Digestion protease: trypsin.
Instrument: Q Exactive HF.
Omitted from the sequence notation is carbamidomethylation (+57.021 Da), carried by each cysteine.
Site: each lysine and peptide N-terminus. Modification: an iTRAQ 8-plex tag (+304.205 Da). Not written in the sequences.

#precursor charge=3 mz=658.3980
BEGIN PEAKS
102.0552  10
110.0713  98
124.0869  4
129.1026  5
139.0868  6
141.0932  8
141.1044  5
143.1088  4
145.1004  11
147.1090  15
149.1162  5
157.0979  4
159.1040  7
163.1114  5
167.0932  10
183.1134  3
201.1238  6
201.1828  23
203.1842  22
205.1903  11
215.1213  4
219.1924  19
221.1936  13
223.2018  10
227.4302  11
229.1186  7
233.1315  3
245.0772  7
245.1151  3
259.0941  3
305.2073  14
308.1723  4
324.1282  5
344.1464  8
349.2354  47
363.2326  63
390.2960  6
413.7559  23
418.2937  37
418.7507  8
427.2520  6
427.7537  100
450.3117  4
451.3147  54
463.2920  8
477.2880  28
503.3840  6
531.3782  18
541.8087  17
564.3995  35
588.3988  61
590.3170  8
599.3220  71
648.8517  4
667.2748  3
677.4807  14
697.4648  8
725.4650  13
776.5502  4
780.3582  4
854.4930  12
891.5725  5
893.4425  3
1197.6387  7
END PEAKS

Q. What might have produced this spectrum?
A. LLGHEVEDVIIK (very strong)

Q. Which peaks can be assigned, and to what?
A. b5^2 (427.7537), Imm-H (110.0713), b8^2 (599.3220), b4^2 (363.2326), b3 (588.3988), y1 (451.3147), b1 (418.2937), y2 (564.3995), b6^2 (477.2880), b2 (531.3782), b7^2 (541.8087), y3 (677.4807), b5 (854.4930), Imm-E (102.0552), b8-H2O^2 (590.3170), int VED (344.1464), b5-H2O^2 (418.7507), int ED (245.0772), b8 (1197.6387), int EV (229.1186), a1 (390.2960), int EV-CO (201.1238), a2 (503.3840), int GHE (324.1282), y5 (891.5725), b9^2 (648.8517), y4 (776.5502), int LGH (308.1723)

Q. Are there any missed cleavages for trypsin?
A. The peptide contains none.

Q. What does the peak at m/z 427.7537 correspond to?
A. Ion b5^2 is the peak at m/z 427.7537: the first 5 residues (LLGHE), charge 2+.

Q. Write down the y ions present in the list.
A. y1, y2, y3, y4 and y5.

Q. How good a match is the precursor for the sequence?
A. The deviation from the calculated m/z of 658.4012 is -4.9 ppm.